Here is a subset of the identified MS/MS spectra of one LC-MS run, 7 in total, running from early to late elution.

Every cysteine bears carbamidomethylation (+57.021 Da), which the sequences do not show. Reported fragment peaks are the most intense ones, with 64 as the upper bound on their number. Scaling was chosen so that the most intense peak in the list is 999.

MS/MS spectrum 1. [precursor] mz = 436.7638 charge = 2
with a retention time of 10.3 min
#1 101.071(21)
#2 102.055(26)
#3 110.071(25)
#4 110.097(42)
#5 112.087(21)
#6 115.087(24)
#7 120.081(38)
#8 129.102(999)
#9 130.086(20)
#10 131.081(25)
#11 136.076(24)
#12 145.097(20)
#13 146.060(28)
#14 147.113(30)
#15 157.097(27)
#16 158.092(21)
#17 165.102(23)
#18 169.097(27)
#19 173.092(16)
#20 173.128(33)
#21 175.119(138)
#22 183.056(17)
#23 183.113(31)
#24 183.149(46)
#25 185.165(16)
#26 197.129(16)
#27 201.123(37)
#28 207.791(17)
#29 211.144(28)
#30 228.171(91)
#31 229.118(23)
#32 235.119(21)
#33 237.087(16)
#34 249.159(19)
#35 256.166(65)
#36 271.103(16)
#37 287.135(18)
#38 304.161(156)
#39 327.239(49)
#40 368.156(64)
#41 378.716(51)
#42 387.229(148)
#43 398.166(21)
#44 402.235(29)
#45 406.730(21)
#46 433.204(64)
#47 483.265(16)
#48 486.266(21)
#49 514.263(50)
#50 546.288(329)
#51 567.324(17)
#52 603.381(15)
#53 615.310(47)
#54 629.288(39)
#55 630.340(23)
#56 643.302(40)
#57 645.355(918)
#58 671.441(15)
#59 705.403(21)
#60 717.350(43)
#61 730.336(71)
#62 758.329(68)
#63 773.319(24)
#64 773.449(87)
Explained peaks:
y1: 175.119
y2: 304.161
y3: 433.204
y4: 546.288
y5: 645.355
y6: 773.449
y6^2: 387.229
b2: 228.171
b3: 327.239
y1-17: 158.092
y2-17: 287.135
y6-17^2: 378.716
b2-17: 211.144
E immonium: 102.055
R-17 immonium: 112.087
Top hit: VKVLEER 0.99
Intensity explained: 47%; Organism: Homo sapiens; Precursor neutral mass: 871.513 Da

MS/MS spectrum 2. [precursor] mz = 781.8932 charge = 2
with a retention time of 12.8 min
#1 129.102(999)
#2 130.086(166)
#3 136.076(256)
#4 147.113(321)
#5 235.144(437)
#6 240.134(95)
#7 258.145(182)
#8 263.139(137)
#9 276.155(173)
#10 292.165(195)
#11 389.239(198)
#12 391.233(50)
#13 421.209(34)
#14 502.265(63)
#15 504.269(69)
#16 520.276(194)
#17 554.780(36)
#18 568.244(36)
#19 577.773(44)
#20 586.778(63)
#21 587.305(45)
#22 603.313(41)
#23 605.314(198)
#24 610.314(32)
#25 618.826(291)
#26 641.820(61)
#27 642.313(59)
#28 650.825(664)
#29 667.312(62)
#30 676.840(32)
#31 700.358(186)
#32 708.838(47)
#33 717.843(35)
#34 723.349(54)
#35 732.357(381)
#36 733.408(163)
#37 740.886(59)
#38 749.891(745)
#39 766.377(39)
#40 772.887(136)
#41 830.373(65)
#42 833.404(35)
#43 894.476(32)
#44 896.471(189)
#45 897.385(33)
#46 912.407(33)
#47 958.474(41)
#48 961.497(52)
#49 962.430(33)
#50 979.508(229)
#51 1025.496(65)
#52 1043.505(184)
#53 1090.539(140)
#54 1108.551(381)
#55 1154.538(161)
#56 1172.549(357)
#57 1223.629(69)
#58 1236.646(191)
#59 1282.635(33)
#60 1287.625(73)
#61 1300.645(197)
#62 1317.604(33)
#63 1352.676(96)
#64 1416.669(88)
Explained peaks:
y1: 147.113
y2: 276.155
y3: 389.239
y4: 504.269
y5: 605.314
y6: 733.408
y7: 896.471
y8: 1043.505
y9: 1172.549
y9^2: 586.778
y10: 1300.645
y10^2: 650.825
y11^2: 732.357
b2: 263.139
b3: 391.233
b4: 520.276
b5: 667.312
b6: 830.373
b7: 958.474
b10: 1287.625
b11: 1416.669
b11^2: 708.838
y1-18: 129.102
y1-17: 130.086
y2-18: 258.145
y5-18: 587.305
y8-64: 979.508
y8-18: 1025.496
y9-64: 1108.551
y9-18: 1154.538
y9-64^2: 554.780
y9-18^2: 577.773
y10-64: 1236.646
y10-18: 1282.635
y10-64^2: 618.826
y10-18^2: 641.820
y10-17^2: 642.313
y11-64^2: 700.358
y11-18^2: 723.349
b4-18: 502.265
b5-64: 603.313
b6-64: 766.377
b7-64: 894.476
b10-64: 1223.629
b11-64: 1352.676
a2: 235.144
precursor-64^2: 749.891
precursor-18^2: 772.887
internal-YK: 292.165
internal-YKE: 421.209
internal-YKEM[Oxidation]: 568.244
Y immonium: 136.076
Top hit: VYKEM[Oxidation]YKTDLEK 0.99
Intensity explained: 94%; Precursor neutral mass: 1561.772 Da

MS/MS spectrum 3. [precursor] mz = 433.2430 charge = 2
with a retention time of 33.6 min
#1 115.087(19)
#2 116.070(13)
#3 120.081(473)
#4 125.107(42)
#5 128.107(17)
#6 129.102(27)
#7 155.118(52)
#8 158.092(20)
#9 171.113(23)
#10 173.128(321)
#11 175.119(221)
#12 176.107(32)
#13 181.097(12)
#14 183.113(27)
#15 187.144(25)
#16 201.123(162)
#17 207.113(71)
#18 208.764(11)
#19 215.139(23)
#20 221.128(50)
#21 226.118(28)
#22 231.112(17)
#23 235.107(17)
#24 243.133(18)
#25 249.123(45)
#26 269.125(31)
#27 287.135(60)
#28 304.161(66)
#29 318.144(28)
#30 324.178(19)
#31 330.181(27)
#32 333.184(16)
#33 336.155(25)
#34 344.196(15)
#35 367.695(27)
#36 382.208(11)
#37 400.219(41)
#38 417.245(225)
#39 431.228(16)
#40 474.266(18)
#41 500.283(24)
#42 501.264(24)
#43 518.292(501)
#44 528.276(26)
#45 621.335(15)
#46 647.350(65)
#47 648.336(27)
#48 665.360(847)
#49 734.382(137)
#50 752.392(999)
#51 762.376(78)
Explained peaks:
y1: 175.119
y2: 304.161
y3: 417.245
y4: 518.292
y5: 665.360
y5^2: 333.184
y6: 752.392
b2: 201.123
y1-17: 158.092
y2-17: 287.135
y3-17: 400.219
y4-18: 500.283
y4-17: 501.264
y5-18: 647.350
y5-17: 648.336
y5-18^2: 324.178
y6-18: 734.382
y6-18^2: 367.695
b2-18: 183.113
b3-18: 330.181
b4-18: 431.228
a2: 173.128
internal-TL-28: 187.144
internal-SF-28: 207.113
internal-TL: 215.139
internal-FT-28: 221.128
internal-FT-18: 231.112
internal-SF: 235.107
internal-LE: 243.133
internal-FT: 249.123
internal-SFT-18: 318.144
internal-SFT: 336.155
F immonium: 120.081
Top hit: LSFTLER 0.99
Intensity explained: 91%; Organism: Homo sapiens; Precursor neutral mass: 864.471 Da

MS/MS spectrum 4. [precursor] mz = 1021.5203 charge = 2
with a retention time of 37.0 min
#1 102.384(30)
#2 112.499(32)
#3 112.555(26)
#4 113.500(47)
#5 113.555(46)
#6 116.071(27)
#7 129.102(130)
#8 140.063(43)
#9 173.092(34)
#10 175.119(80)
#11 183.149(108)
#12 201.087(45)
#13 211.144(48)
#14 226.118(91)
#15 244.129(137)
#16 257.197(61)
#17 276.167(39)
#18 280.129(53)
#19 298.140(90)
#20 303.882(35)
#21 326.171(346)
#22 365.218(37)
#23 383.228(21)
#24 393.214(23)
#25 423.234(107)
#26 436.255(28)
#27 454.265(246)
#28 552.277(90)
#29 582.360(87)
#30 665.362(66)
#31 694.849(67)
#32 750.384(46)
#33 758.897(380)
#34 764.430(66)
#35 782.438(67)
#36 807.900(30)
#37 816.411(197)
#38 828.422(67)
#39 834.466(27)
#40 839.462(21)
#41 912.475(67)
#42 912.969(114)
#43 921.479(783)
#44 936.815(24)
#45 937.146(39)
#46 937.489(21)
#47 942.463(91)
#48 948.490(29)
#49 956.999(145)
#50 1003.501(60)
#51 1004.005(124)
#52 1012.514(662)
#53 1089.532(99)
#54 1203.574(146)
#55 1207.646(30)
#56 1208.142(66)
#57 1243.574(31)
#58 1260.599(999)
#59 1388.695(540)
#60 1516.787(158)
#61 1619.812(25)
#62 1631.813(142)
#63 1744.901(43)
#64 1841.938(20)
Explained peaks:
y1: 175.119
y2: 276.167
y3: 423.234
y4: 552.277
y5: 665.362
y6: 828.422
y7: 942.463
y8: 1089.532
y9: 1203.574
y10: 1260.599
y11: 1388.695
y11^2: 694.849
y12: 1516.787
y12^2: 758.897
y13: 1631.813
y13^2: 816.411
y14: 1744.901
y15: 1841.938
y15^2: 921.479
y16^2: 956.999
b2: 201.087
b3: 298.140
b7: 782.438
b8: 839.462
b14: 1619.812
y10-17: 1243.574
y12-17^2: 750.384
y13-17^2: 807.900
y15-18^2: 912.475
y15-17^2: 912.969
y16-17^2: 948.490
b3-18: 280.129
b4-18: 393.214
b7-18: 764.430
a2: 173.092
precursor-18^2: 1012.514
internal-PI-28: 183.149
internal-PI: 211.144
internal-DK: 244.129
internal-KK: 257.197
internal-PID: 326.171
internal-PIDK: 454.265
internal-PIDKK: 582.360
Top hit: EAPIDKKGNFNYIEFTR 0.99
Intensity explained: 87%; Precursor neutral mass: 2041.026 Da

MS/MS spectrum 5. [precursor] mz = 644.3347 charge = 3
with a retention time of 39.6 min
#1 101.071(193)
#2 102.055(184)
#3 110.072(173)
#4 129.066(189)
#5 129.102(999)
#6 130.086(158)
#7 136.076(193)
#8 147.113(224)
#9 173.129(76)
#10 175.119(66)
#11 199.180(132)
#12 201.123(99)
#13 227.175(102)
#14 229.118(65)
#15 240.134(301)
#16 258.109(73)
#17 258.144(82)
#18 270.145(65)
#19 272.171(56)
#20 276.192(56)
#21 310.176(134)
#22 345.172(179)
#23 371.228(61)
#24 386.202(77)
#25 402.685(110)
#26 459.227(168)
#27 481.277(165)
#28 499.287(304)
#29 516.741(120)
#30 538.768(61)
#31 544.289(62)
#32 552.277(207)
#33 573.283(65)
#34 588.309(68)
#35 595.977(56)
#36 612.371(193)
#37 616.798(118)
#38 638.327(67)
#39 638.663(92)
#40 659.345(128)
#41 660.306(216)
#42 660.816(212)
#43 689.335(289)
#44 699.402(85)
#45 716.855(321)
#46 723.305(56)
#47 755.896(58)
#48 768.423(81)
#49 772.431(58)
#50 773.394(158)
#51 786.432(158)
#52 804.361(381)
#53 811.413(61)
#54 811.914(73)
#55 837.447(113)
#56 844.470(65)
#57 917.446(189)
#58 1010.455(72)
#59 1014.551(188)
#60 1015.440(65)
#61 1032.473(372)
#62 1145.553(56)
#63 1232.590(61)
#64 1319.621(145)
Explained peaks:
y1: 147.113
y2: 310.176
y4: 552.277
y5: 689.335
y5^2: 345.172
y6: 804.361
y6^2: 402.685
y7: 917.446
y7^2: 459.227
y8: 1032.473
y8^2: 516.741
y9: 1145.553
y9^2: 573.283
y10: 1232.590
y10^2: 616.798
y11: 1319.621
y12^2: 716.855
y13^2: 773.394
y14^2: 837.447
b2: 129.066
b3: 258.109
b4: 386.202
b5: 499.287
b6: 612.371
b7: 699.402
b8: 786.432
b10: 1014.551
b15^2: 811.413
y1-18: 129.102
y1-17: 130.086
y8-17: 1015.440
b5-18: 481.277
b8-18: 768.423
a2: 101.071
precursor-18^3: 638.327
precursor-17^3: 638.663
internal-LS-28: 173.129
internal-LL-28: 199.180
internal-LS: 201.123
internal-LL: 227.175
internal-LD: 229.118
internal-EK-18: 240.134
internal-EK: 258.144
internal-EKL: 371.228
E immonium: 102.055
H immonium: 110.072
Y immonium: 136.076
b15^2 13C: 811.914
Top hit: GAEKLLSSLDIDHNQYK 0.99
Intensity explained: 86%; Organism: Homo sapiens; Precursor neutral mass: 1929.982 Da

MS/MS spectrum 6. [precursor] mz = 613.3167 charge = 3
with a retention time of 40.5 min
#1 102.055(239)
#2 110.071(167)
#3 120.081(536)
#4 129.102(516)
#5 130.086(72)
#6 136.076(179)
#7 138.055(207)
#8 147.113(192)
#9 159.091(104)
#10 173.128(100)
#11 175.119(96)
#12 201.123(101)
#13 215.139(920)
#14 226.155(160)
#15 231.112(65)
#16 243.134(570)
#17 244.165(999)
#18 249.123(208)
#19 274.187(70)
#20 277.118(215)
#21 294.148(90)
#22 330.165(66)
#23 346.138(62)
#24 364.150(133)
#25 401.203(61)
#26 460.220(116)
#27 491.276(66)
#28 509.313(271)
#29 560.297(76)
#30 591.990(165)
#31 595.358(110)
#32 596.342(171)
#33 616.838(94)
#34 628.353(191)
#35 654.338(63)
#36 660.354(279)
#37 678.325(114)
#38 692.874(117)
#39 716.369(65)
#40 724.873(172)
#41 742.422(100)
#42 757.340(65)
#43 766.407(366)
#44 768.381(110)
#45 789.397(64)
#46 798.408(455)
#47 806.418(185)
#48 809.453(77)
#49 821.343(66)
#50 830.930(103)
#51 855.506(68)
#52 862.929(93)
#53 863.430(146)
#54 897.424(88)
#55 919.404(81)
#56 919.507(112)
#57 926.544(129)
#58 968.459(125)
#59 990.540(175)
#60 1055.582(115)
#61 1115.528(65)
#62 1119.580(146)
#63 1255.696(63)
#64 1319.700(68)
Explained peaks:
y1: 147.113
y2: 294.148
y5: 678.325
y6: 806.418
y7: 919.507
y8: 990.540
y9: 1119.580
y9^2: 560.297
y10^2: 616.838
y11: 1319.700
y11^2: 660.354
y12^2: 724.873
y13^2: 798.408
y14^2: 862.929
b2: 243.134
y1-18: 129.102
y1-17: 130.086
y2-17: 277.118
y6-64: 742.422
y6-17: 789.397
y7-64: 855.506
y8-64: 926.544
y9-64: 1055.582
y11-64: 1255.696
y11-64^2: 628.353
y12-64^2: 692.874
y13-64^2: 766.407
y14-64^2: 830.930
a2: 215.139
internal-SL-28: 173.128
internal-SL: 201.123
internal-ESL: 330.165
internal-FES-18: 346.138
internal-FES: 364.150
internal-SLEA: 401.203
E immonium: 102.055
F immonium: 120.081
y14^2 13C: 863.430
Top hit: LEFESLEALKQQQM[Oxidation]K 0.99
Intensity explained: 65%; Organism: Homo sapiens; Precursor neutral mass: 1836.928 Da
Further peaks fit a co-eluting peptide: AM[Oxidation]DSDWFAENYMGRK [z=3] - y4 491.276, y5 654.338, y6 768.381, y7 897.424, y8 968.459, y9 1115.528

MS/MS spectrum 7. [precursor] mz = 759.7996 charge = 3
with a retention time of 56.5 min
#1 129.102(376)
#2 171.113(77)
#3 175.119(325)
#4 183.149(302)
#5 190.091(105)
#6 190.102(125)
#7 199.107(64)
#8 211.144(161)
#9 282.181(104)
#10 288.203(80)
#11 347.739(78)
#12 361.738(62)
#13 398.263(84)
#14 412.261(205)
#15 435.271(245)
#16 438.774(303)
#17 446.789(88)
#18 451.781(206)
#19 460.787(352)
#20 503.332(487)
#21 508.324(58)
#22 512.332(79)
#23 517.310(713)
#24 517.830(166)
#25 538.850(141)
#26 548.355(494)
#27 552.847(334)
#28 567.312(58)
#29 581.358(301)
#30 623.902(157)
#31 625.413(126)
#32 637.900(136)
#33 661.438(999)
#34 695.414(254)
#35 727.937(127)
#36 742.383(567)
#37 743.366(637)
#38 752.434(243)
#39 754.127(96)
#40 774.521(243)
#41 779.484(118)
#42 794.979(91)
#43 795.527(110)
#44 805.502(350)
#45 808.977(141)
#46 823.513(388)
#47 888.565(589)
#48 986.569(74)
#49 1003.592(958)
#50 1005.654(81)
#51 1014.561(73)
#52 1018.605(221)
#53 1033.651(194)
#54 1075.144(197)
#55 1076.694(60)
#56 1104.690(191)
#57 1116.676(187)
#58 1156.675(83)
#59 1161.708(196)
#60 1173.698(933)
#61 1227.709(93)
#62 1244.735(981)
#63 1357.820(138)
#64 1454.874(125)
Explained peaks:
y1: 175.119
y2: 288.203
y3: 435.271
y4: 548.355
y5: 661.438
y6: 774.521
y7: 888.565
y8: 1003.592
y9: 1116.676
y10: 1173.698
y11: 1244.735
y12: 1357.820
y13: 1454.874
y13^2: 727.937
y18^2: 1018.605
y19^2: 1075.144
b4: 512.332
b5: 625.413
b6^2: 361.738
b7: 823.513
b7^2: 412.261
b8^2: 460.787
b9: 1033.651
b10: 1104.690
b10^2: 552.847
b11: 1161.708
b11^2: 581.358
b12^2: 637.900
b13^2: 695.414
b14^2: 752.434
b15^2: 808.977
y8-17: 986.569
y10-17: 1156.675
y11-17: 1227.709
b7-18: 805.502
b8-18^2: 451.781
b9-18^2: 508.324
a9: 1005.654
a10: 1076.694
precursor-17^3: 754.127
internal-GL: 171.113
internal-LP-28: 183.149
internal-PT: 199.107
internal-LP: 211.144
internal-PIA: 282.181
internal-PIAGLD: 567.312
Top hit: KINRLPTPIAGLDNIILFLR 0.99
Intensity explained: 73%; Organism: Homo sapiens; Precursor neutral mass: 2276.377 Da

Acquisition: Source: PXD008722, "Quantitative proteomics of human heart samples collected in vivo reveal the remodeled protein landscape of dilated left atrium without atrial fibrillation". The sample material stems from Homo sapiens. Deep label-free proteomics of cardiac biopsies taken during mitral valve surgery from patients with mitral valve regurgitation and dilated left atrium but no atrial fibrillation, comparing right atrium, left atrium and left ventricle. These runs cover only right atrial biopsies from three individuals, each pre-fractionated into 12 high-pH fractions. Protein digestion was performed with trypsin. Mass spectrometer: Q Exactive. Fragmentation method: HCD.